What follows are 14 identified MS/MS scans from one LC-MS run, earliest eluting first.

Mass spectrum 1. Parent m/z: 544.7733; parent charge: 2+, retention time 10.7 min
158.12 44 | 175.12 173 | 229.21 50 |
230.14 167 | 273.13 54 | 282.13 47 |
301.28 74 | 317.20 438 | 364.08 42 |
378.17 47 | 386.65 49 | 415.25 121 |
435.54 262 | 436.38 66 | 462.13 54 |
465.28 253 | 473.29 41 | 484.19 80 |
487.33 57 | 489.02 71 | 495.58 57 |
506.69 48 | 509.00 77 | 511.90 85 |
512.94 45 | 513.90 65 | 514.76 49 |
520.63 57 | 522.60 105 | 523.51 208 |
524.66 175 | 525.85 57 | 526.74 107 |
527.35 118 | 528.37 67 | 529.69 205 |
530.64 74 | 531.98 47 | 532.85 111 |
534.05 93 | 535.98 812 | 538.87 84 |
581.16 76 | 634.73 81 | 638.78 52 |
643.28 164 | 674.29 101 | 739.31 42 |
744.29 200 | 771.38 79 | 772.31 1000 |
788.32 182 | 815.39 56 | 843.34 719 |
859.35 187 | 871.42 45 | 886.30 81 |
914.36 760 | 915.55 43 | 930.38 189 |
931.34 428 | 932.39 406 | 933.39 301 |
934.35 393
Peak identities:
b4: 772.31
precursor-H2O++: 535.98
b6: 914.36
b5: 843.34
y3: 317.20
a4: 744.29
y6: 788.32
y1: 175.12
b3: 643.28
b2: 415.25
y5: 674.29
y6-NH3: 771.38
b1: 301.28
a5: 815.39
a1: 273.13
y2-NH3: 229.21
y1-NH3: 158.12
b6 M+1: 915.55
Putative IDs:
* (tmt)-ANC(nem)EAAR, probability 0.98
Modifications: a TMT 6/10/11-plex tag on the N-terminus and N-ethylmaleimide on C3
Share of listed intensity explained: 48%
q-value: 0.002
Taxon: Mus musculus
Measured neutral mass: 1087.532 Da

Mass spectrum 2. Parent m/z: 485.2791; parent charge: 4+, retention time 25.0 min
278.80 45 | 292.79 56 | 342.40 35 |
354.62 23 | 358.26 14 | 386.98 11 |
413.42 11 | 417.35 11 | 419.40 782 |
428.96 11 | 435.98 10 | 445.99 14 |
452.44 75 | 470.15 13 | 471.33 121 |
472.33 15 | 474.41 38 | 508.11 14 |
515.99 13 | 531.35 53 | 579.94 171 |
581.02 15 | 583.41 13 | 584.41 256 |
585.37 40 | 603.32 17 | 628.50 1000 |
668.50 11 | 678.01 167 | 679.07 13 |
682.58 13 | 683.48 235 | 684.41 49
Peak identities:
y12++: 628.50
y12+++: 419.40
b3: 584.41
b4: 683.48
y11++: 579.94
y13++: 678.01
b2: 471.33
y13+++: 452.44
y10++: 531.35
b4 M+1: 684.41
y10+++: 354.62
b2 M+1: 472.33
Putative IDs:
* (tmt)-QLIVPPHLAHGENGAR, probability 0.99
Modifications: a TMT 6/10/11-plex tag on the N-terminus
Share of listed intensity explained: 88%
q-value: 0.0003
Taxon: Mus musculus
Measured neutral mass: 1937.087 Da

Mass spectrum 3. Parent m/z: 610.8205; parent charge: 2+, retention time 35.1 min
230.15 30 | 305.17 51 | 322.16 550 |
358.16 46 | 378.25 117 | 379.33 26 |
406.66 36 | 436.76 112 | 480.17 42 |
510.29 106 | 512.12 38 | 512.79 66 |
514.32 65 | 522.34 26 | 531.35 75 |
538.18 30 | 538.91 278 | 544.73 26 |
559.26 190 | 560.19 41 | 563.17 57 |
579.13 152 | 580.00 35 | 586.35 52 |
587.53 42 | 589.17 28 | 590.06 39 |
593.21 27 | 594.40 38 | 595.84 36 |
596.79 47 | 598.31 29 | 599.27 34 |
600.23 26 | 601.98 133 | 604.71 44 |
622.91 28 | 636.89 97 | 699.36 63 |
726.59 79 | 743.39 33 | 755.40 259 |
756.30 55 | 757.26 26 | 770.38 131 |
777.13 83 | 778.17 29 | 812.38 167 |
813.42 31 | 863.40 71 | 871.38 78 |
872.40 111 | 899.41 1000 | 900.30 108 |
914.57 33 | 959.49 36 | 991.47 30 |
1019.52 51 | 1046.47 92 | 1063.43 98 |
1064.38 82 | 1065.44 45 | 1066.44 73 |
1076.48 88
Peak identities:
b5: 899.41
y2: 322.16
precursor-H2O++: 601.98
b4: 770.38
b5 M+1: 900.30
b6: 1046.47
a5: 871.38
y6: 863.40
b3: 699.36
b2: 586.35
y2-NH3: 305.17
b1: 358.16
y4: 522.34
Putative IDs:
* (tmt)-QC(nem)LAEFR, probability 0.98
Modifications: a TMT 6/10/11-plex tag on the N-terminus and N-ethylmaleimide on C2
Share of listed intensity explained: 41%
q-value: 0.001
Taxon: Mus musculus
Measured neutral mass: 1219.626 Da

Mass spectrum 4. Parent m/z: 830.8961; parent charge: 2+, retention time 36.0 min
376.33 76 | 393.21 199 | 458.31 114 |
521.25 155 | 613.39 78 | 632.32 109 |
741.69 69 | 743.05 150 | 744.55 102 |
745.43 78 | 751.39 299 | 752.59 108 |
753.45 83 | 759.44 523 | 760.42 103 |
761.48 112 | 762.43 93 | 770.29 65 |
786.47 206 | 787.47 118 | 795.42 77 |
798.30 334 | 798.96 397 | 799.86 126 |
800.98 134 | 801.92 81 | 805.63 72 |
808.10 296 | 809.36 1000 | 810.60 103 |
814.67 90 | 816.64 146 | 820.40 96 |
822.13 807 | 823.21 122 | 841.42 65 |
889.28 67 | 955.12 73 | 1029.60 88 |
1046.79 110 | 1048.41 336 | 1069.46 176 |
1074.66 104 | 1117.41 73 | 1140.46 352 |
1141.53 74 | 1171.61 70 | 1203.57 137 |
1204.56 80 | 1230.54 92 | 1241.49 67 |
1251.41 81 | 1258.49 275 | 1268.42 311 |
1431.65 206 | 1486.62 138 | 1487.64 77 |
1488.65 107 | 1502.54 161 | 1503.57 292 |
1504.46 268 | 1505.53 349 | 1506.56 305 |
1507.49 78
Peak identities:
precursor-H2O++: 822.13
y8: 1140.46
b6: 1048.41
y9: 1268.42
b8: 1258.49
b1: 393.21
y7: 1069.46
b2: 521.25
b9: 1486.62
b5: 820.40
a8: 1230.54
y4: 613.39
b9 M+1: 1487.64
y8 M+1: 1141.53
a7: 1117.41
b8-NH3: 1241.49
y5: 841.42
Putative IDs:
* (tmt)-YQANNC(nem)PIC(nem)R, probability 0.99
Modifications: a TMT 6/10/11-plex tag on the N-terminus, N-ethylmaleimide on C6 and N-ethylmaleimide on C9
Share of listed intensity explained: 30%
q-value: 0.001
Measured neutral mass: 1659.778 Da

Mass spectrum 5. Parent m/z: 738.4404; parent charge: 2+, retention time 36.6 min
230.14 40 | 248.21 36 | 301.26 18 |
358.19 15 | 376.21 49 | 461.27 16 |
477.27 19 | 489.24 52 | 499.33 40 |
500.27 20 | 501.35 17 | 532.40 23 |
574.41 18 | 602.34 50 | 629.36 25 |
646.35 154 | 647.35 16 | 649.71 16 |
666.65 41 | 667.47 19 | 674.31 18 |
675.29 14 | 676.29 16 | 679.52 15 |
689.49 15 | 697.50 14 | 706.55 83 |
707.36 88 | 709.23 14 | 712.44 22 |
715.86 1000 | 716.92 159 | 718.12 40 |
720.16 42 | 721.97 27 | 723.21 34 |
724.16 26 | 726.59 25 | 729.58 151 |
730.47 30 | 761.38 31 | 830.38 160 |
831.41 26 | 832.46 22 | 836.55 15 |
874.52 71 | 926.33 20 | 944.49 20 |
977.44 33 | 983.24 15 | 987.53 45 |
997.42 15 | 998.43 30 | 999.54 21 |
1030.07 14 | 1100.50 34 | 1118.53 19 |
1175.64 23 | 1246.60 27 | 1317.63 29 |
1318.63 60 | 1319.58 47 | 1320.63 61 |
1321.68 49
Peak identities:
b6: 830.38
y4: 646.35
precursor-H2O++: 729.58
y6: 874.52
b3: 489.24
b4: 602.34
y1: 376.21
y7: 987.53
b9: 1100.50
y5: 761.38
b6 M+1: 831.41
y4-NH3: 629.36
y9: 1175.64
y3: 532.40
b7: 944.49
y4 M+1: 647.35
Putative IDs:
* (tmt)-AGMIIDNGVK(tmt), probability 0.99
Modifications: a TMT 6/10/11-plex tag on the N-terminus and a TMT 6/10/11-plex tag on K10
Share of listed intensity explained: 27%
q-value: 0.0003
Taxon: Mus musculus
Measured neutral mass: 1474.866 Da

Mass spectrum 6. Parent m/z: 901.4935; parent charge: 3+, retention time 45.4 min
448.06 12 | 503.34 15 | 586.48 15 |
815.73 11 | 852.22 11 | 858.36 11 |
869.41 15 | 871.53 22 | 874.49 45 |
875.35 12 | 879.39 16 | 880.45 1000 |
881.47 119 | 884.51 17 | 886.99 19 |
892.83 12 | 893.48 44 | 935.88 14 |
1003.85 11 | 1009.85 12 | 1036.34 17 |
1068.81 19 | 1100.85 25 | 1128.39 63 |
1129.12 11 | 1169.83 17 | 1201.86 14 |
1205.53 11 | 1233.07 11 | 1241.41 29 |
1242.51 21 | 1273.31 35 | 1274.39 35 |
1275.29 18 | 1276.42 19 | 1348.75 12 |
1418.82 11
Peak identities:
y21++: 1128.39
Putative IDs:
* (tmt)-AM(ox)PSNSPVAALAATGK(tmt)EEGLSAR, probability 0.90
Modifications: a TMT 6/10/11-plex tag on the N-terminus, oxidation on M2 and a TMT 6/10/11-plex tag on K16
Share of listed intensity explained: 3%
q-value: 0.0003
Taxon: Mus musculus
Measured neutral mass: 2701.459 Da

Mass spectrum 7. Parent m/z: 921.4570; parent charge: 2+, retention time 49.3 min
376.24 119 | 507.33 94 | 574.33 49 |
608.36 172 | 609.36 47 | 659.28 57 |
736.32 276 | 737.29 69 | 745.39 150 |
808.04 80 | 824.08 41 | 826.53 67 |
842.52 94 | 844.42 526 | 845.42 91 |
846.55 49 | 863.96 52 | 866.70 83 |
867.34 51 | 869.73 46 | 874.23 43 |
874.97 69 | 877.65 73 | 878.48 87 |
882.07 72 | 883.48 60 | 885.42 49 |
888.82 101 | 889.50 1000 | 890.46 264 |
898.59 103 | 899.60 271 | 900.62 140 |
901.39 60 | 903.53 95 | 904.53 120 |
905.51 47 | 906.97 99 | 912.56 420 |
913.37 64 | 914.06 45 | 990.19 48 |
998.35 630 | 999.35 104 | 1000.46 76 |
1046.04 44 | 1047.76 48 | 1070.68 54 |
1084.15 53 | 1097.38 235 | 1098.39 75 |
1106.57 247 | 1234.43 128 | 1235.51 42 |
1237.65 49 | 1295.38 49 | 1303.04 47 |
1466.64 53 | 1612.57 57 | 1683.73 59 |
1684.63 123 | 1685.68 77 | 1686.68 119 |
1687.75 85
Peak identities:
b5: 998.35
y5: 844.42
precursor-H2O++: 912.56
b3: 736.32
y7: 1106.57
b6: 1097.38
y3: 608.36
y4: 745.39
b7: 1234.43
y1: 376.24
b5 M+1: 999.35
y2: 507.33
y5 M+1: 845.42
b6 M+1: 1098.39
b3 M+1: 737.29
y5-H2O: 826.53
b4: 883.48
b9: 1466.64
y3 M+1: 609.36
b7 M+1: 1235.51
Putative IDs:
* (tmt)-C(nem)YDFDVHTMK(tmt), probability 0.99
Modifications: a TMT 6/10/11-plex tag on the N-terminus, N-ethylmaleimide on C1 and a TMT 6/10/11-plex tag on K10
Share of listed intensity explained: 45%
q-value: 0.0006
Taxon: Mus musculus
Measured neutral mass: 1840.899 Da

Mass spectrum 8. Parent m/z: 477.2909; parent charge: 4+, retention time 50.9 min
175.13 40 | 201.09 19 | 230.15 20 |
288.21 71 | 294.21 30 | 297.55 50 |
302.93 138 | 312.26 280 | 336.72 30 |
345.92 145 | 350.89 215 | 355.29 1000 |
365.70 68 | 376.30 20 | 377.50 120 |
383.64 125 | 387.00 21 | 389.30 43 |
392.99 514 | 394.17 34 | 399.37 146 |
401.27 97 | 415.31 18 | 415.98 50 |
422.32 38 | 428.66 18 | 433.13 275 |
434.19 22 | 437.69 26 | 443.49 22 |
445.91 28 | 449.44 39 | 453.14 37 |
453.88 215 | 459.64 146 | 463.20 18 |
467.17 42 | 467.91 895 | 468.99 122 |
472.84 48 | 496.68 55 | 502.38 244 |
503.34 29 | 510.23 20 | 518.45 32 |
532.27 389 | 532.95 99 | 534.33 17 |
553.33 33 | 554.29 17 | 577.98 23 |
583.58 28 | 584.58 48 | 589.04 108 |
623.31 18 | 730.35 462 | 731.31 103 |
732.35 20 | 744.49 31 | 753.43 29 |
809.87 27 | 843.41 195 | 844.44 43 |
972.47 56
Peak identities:
b5+++: 355.29
b4++: 467.91
b6+++: 392.99
y5: 730.35
b5++: 532.27
y4: 502.38
b2++: 350.89
y6: 843.41
b3++: 399.37
b6++: 589.04
y5 M+1: 731.31
y3: 401.27
y2: 288.21
y5++: 365.70
y7: 972.47
y6 M+1: 844.44
y1: 175.13
y6++: 422.32
b1++: 294.21
b8++: 753.43
y4 M+1: 503.34
b9++: 809.87
Putative IDs:
* (tmt)-K(tmt)LPHELC(nem)TLIR, probability 0.99
Modifications: a TMT 6/10/11-plex tag on the N-terminus, a TMT 6/10/11-plex tag on K1 and N-ethylmaleimide on C7
Share of listed intensity explained: 65%
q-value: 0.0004
Taxon: Mus musculus
Measured neutral mass: 1905.134 Da

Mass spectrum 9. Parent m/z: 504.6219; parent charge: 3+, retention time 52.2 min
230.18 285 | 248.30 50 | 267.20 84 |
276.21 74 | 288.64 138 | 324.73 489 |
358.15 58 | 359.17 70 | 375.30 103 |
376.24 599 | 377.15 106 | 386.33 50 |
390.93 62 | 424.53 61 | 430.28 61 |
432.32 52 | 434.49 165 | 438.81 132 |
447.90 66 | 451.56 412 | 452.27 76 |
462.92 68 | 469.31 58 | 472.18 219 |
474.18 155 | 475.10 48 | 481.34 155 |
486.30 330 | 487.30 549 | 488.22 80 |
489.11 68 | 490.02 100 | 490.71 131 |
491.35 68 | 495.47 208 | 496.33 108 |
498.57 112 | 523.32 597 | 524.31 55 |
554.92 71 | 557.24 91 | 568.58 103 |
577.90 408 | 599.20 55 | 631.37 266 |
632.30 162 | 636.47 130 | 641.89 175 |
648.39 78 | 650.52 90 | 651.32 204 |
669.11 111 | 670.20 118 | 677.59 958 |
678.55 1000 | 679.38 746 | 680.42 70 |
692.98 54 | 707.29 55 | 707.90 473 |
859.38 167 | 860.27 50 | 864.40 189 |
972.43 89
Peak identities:
y1: 376.24
y2: 523.32
b3++: 324.73
b5-H2O++: 486.30
b3-NH3: 631.37
b5++: 495.47
y4: 864.40
y5-H2O++: 481.34
b4++: 438.81
y5++: 490.71
y3: 636.47
y6++ or b6++: 568.58
b2++: 267.20
b3: 648.39
y1-NH3: 359.17
y1-H2O: 358.15
y2 M+1: 524.31
Putative IDs:
* (tmt)-FRDC(nem)LFK(tmt), probability 0.99
Modifications: a TMT 6/10/11-plex tag on the N-terminus, N-ethylmaleimide on C4 and a TMT 6/10/11-plex tag on K7
Share of listed intensity explained: 30%
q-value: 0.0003
Measured neutral mass: 1510.844 Da

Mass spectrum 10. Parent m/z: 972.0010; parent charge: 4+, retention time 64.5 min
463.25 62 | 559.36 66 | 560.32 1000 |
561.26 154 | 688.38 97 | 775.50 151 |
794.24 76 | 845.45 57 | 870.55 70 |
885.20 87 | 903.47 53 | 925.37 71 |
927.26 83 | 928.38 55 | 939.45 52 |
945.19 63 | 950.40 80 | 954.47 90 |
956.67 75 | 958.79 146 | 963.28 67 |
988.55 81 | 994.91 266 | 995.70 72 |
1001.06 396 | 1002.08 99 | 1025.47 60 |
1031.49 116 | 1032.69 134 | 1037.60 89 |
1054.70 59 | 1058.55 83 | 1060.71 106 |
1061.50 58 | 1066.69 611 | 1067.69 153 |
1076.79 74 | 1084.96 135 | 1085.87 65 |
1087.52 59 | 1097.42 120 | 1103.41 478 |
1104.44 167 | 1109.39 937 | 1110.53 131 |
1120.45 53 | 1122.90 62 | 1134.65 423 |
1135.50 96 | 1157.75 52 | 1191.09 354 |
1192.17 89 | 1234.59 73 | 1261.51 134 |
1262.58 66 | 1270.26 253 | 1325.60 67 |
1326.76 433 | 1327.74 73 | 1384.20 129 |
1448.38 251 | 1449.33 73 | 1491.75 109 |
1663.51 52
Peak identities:
y3: 560.32
b23++: 1326.76
b19++: 1134.65
b16++: 1001.06
b20++: 1191.09
b22++: 1270.26
b25++: 1448.38
y3 M+1: 561.26
y5: 775.50
b18++: 1084.96
b10: 1261.51
b24++: 1384.20
b26++: 1491.75
y4: 688.38
b21++: 1234.59
b10 M+1: 1262.58
a3: 559.36
y2: 463.25
b8: 1087.52
b6: 845.45
y6: 903.47
b29++: 1663.51
Putative IDs:
* (tmt)-EMPGSNIESSPEVEERPAVLSALDQSQSQPSK(tmt), probability 0.99
Modifications: a TMT 6/10/11-plex tag on the N-terminus and a TMT 6/10/11-plex tag on K32
Share of listed intensity explained: 45%
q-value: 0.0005
Taxon: Mus musculus
Measured neutral mass: 3883.975 Da

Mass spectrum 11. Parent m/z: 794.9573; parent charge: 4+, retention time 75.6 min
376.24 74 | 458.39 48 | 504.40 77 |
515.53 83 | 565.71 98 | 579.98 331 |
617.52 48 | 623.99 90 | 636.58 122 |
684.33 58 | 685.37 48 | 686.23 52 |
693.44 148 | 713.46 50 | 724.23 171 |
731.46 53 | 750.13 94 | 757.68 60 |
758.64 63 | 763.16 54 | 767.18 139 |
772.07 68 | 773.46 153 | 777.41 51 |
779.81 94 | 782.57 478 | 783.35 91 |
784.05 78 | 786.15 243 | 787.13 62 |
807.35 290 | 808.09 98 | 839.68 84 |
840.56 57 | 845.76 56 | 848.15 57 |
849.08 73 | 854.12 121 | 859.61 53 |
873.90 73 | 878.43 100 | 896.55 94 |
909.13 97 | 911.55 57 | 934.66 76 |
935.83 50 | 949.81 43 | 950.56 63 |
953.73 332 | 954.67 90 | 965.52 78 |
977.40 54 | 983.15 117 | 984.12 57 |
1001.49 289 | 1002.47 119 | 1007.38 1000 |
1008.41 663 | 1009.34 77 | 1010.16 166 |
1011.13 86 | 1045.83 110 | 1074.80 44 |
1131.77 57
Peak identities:
y6: 1007.38
y6 M+1: 1008.41
y11++: 782.57
y14++: 953.73
b6++: 579.98
b10++: 807.35
b15+++: 724.23
y15++: 1010.16
y11-H2O++: 773.46
b8++: 693.44
b16+++: 767.18
b7++: 636.58
y5: 878.43
y13++: 896.55
b9++: 750.13
b5++: 515.53
y1: 376.24
y17++: 1131.77
y4: 731.46
y4-H2O: 713.46
b4++: 458.39
y3: 617.52
y16++: 1074.80
Putative IDs:
* (tmt)-SQIK(tmt)NEINIDTLARDEFNLQK(tmt), probability 0.99
Modifications: a TMT 6/10/11-plex tag on the N-terminus, a TMT 6/10/11-plex tag on K4 and a TMT 6/10/11-plex tag on K21
Share of listed intensity explained: 58%
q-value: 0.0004
Taxon: Mus musculus
Measured neutral mass: 3175.800 Da

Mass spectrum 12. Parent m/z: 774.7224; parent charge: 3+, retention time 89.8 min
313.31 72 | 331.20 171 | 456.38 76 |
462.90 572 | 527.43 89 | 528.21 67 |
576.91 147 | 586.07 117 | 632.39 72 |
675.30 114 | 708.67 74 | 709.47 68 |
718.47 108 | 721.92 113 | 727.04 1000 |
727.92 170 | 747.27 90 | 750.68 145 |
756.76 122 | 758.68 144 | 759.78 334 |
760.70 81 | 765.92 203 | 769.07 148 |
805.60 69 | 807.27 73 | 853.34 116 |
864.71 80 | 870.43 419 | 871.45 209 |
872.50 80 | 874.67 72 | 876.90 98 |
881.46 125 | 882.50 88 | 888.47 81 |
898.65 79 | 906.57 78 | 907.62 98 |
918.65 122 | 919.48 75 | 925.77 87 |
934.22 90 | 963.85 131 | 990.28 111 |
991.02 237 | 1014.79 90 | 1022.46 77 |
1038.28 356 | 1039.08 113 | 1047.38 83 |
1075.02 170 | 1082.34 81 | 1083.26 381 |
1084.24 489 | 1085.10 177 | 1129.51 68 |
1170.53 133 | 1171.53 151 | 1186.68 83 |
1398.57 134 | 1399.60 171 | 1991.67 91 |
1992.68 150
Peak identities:
y12++: 727.04
y7++: 462.90
b5: 870.43
b5 M+1: 871.45
y2: 331.20
precursor-H2O+++: 769.07
y9++ or b8-H2O++: 576.91
b11++: 750.68
b10: 1398.57
b8: 1170.53
b8++: 586.07
y5-NH3: 675.30
y16++: 990.28
b15: 1991.67
y15++: 934.22
b3: 527.43
y14++: 898.65
y7-H2O: 906.57
y8-NH3: 1022.46
b2: 456.38
y2-H2O: 313.31
y10-H2O++: 632.39
Putative IDs:
* (tmt)-LLAC(nem)DGNEIDTMFVDRR, probability 0.99
Modifications: a TMT 6/10/11-plex tag on the N-terminus and N-ethylmaleimide on C4
Share of listed intensity explained: 42%
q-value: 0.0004
Taxon: Mus musculus
Measured neutral mass: 2321.145 Da

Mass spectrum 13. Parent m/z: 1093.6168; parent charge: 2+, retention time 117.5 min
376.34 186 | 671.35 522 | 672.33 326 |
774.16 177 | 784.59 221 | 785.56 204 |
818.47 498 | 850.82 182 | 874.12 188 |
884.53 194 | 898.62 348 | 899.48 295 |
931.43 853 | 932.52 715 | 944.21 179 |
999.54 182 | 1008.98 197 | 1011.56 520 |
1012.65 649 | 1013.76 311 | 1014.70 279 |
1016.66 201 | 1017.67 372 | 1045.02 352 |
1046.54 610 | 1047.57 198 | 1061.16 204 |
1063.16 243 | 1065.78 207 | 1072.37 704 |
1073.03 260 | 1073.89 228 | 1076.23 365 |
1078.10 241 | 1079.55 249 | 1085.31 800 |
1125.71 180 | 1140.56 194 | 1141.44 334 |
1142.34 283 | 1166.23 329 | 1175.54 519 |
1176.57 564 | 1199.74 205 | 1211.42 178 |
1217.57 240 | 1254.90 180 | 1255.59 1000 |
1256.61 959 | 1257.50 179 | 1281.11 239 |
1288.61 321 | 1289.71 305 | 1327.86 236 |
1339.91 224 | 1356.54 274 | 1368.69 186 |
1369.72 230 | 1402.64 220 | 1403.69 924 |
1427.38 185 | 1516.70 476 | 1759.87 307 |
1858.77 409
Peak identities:
b9: 1255.59
b9 M+1: 1256.61
y5: 931.43
y6: 1046.54
b4: 671.35
b7: 1011.56
y7: 1175.54
y4: 818.47
b6: 898.62
y8: 1288.61
y8 M+1: 1289.71
b5: 784.59
y9: 1402.64
y6 M+1: 1047.57
b8: 1140.56
y1: 376.34
b10: 1368.69
Putative IDs:
* (tmt)-VVNEINIEDLC(nem)LTK(tmt), probability 0.99
Modifications: a TMT 6/10/11-plex tag on the N-terminus, N-ethylmaleimide on C11 and a TMT 6/10/11-plex tag on K14
Share of listed intensity explained: 34%
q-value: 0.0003
Taxon: Mus musculus
Measured neutral mass: 2185.219 Da

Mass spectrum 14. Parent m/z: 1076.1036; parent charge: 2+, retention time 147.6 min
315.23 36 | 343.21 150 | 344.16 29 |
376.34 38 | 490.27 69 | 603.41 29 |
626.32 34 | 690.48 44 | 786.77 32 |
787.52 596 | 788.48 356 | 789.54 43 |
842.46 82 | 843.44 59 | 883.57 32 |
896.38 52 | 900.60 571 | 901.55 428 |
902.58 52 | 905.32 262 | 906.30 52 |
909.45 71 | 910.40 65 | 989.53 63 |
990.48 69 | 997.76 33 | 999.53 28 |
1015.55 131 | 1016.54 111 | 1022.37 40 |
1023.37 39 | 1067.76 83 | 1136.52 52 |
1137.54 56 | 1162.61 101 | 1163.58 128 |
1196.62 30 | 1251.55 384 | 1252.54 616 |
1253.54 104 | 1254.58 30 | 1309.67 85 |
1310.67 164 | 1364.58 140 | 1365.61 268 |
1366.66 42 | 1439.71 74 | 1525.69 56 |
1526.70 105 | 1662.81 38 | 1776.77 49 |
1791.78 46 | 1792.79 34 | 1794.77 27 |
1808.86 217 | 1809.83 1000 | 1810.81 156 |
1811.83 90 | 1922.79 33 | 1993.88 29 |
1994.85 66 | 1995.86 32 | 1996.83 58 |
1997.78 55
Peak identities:
y5: 787.52
y6: 900.60
b8: 1251.55
y5 M+1: 788.48
y13++: 905.32
y13: 1808.86
b1: 343.21
b9: 1364.58
y7: 1015.55
y8: 1162.61
y9: 1309.67
precursor-NH3++: 1067.76
b5: 842.46
y2: 490.27
b6: 989.53
y11: 1525.69
b7: 1136.52
y13-NH3: 1791.78
y4: 690.48
y1: 376.34
a1: 315.23
b3: 626.32
y13-NH3 M+1: 1792.79
y6-NH3: 883.57
y3: 603.41
Putative IDs:
* (tmt)-IPWSEFFDLPSLNK(tmt), probability 0.99
Modifications: a TMT 6/10/11-plex tag on the N-terminus and a TMT 6/10/11-plex tag on K14
Share of listed intensity explained: 45%
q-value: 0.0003
Taxon: Mus musculus
Measured neutral mass: 2150.193 Da

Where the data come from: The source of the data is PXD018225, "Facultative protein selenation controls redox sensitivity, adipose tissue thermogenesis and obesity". Sampled organism(s): Mus musculus. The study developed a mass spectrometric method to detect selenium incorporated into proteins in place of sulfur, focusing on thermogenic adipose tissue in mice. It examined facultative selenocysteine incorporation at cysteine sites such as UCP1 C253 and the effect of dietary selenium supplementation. The proteins had been digested by trypsin. MS/MS on LTQ Orbitrap Velos, fragmentation by CID. Expect fragment mass errors of up to 0.5 m/z.